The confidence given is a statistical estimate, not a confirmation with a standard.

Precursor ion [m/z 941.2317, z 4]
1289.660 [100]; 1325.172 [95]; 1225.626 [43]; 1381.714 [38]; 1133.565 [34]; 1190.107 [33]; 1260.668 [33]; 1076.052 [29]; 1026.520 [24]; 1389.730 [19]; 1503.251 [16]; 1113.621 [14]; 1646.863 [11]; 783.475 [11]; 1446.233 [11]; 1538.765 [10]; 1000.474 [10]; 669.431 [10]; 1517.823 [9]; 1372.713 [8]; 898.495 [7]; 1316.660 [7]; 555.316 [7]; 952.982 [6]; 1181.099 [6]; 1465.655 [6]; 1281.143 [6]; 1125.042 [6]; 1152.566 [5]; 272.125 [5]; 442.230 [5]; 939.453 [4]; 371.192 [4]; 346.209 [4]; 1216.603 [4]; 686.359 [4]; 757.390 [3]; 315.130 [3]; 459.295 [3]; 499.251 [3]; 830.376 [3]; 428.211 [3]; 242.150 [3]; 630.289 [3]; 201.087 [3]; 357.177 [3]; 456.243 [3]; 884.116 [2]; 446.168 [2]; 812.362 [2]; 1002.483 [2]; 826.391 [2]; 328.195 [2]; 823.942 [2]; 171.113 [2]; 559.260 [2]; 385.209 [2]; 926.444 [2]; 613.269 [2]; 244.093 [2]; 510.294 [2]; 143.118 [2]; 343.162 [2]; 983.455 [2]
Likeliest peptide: AVAEALMANELAGAALDVFEEEKEFSKDNPLIQAK
Confidence in the match: 99%
Formula: C166H265N41O56S
Theoretical neutral mass: 3760.8870 Da
Organism: Toxoplasma gondii
Precursor neutral mass: 3760.898 Da
Residues the ladder does not order: A1-V2, G13-A14, E24-F25, S26-K27, P30-L31, Q33-K35
Interpreted peaks:
mz,ion
1289.660,y23++
1325.172,y24++
1225.626,y21++
1381.714,y25++
1133.565,y19++
1190.107,y20++
1076.052,y18++
1026.520,y17++
1389.730,y12+
1503.251,y27++
1113.621,y10+
1646.863,y14+
783.475,y7+
1446.233,y26++
1538.765,y28++
1000.474,b10+
669.431,y6+
1517.823,y13+
1372.713,y12-NH3+
898.495,y8+
1316.660,y24-NH3++
555.316,b6+
952.982,y16++
1181.099,y20-H2O++
1281.143,y23-NH3++
1125.042,y19-NH3++
272.125,int(AEA)
442.230,b5+
371.192,b4+
346.209,y3+
1216.603,y21-H2O++
686.359,b7+
757.390,b8+
315.130,int(ANE)
459.295,y4+
428.211,int(ANEL)
242.150,b3+
201.087,int(AE)
357.177,int(NEL)
446.168,int(MANE)
823.942,y14++
171.113,b2+
385.209,int(AEAL)
244.093,int(NE)
143.118,a2+
983.455,b10-NH3+

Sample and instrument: Species listed for the study: Homo sapiens and Toxoplasma gondii RH. For digestion, trypsin was used. Spectra were acquired on Q Exactive HF.